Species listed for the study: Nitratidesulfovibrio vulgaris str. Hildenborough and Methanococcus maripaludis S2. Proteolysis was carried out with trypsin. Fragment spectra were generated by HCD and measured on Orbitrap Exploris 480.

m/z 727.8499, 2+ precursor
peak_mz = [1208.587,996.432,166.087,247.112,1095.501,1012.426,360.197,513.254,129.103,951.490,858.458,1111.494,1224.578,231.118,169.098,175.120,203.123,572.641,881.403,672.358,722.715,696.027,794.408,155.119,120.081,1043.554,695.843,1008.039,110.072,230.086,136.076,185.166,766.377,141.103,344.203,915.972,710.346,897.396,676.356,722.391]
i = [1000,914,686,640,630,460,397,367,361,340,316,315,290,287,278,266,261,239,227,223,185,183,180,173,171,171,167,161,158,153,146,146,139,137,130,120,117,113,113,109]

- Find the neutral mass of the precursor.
  1453.685 Da, obtained as 2 × (m/z − 1.00728).

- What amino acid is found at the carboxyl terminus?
  R = arginine.

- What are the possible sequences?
  1. VM[Oxidation]LVDDEESFVR | very high

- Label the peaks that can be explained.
  m/z 120.081: imm. F
m/z 175.120: y1
m/z 247.112: b2
m/z 360.197: b3
m/z 766.377: y6
m/z 881.403: y7
m/z 996.432: y8
m/z 1095.501: y9
m/z 1208.587: y10

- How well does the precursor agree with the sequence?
  Compared with the calculated m/z (727.8452), the error amounts to +6.4 ppm.